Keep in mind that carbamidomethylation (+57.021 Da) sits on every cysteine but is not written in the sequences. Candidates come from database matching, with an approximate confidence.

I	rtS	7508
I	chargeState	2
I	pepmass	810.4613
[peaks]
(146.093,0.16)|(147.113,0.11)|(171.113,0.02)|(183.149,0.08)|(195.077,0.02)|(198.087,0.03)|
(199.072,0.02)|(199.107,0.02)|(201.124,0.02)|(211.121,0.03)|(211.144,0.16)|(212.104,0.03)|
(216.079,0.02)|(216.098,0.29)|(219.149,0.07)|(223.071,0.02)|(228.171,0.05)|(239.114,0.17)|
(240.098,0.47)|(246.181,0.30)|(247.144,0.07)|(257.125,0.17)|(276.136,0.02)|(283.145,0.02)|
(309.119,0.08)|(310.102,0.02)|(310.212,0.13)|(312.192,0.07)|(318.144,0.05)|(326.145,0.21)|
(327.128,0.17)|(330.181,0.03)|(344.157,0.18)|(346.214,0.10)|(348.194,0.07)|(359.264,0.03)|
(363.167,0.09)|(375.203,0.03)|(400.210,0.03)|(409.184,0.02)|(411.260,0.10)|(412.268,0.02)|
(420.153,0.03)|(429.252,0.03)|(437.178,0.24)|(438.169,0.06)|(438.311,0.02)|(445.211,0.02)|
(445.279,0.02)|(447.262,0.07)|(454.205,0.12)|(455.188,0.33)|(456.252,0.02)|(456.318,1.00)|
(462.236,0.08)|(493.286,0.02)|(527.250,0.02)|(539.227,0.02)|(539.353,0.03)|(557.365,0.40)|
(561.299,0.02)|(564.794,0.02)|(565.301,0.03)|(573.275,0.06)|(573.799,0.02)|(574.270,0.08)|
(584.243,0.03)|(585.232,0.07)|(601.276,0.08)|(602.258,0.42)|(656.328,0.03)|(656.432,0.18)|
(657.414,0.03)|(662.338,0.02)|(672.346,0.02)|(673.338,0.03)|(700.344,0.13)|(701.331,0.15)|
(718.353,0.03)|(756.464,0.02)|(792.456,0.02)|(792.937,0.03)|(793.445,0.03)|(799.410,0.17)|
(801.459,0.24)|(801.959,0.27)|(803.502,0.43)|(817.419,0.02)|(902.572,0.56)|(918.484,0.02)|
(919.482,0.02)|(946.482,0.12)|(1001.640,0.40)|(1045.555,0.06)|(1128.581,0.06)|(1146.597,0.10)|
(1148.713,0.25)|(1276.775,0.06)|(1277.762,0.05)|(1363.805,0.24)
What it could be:
1. QQSQFVVFVTPIVK (prob. 99%)
Modified residues: none
Theoretical neutral mass: 1618.9083 Da
Mass error: -0.1 ppm
Share of listed intensity explained: 84%
Precursor neutral mass: 1618.908 Da
Order taken from the database: none
What each peak is: 456.318 y4, 902.572 y8, 240.098 b2-17, 803.502 y7, 602.258 b5-17, 1001.640 y9, 557.365 y5, 455.188 b4-17, 246.181 y2, 216.098 int(QS), 801.959 prec-18^2+i, 1148.713 y10, 801.459 prec-18^2, 1363.805 y12, 326.145 b3-18, 656.432 y6, 344.157 b3, 799.410 b7-18, 239.114 b2-18, 327.128 b3-17, 257.125 b2, 211.144 int(PI), 701.331 b6-17, 310.212 int(PIV), 700.344 b6-18, 454.205 b4-18, 946.482 b8-18, 147.113 y1, 1146.597 b10-18, 346.214 int(FVV), 411.260 int(VTPI), 363.167 int(SQF), 601.276 b5-18, 183.149 int(PI-28), 462.236 int(SQFV), 447.262 int(VFVT), 247.144 int(FV), 219.149 int(FV-28), 312.192 int(TPI), 348.194 int(FVT), 1045.555 b9-18, 1276.775 y11, 228.171 y2-18, 330.181 int(FVT-18), 375.203 int(QFV), 718.353 b6, 359.264 y3, 198.087 int(QS-18), 539.353 y5-18, 201.124 int(VT), 199.107 int(TP), 817.419 b7, 171.113 int(TP-28), 276.136 int(QF), 438.311 y4-18, 445.279 int(VVFV)

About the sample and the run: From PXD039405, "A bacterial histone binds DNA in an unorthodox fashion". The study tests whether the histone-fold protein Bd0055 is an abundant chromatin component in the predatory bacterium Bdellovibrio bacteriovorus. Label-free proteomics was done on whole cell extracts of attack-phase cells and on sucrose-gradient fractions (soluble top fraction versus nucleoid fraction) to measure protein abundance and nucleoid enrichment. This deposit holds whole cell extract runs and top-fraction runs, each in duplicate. Experimental condition: organism: Bdellovibrio bacteriovorus; material: cells; extract: whole cell extract; method: Q Exactive, HCD, 120 min gradient. Digestion of the proteins employed trypsin. The method of fragmentation was HCD.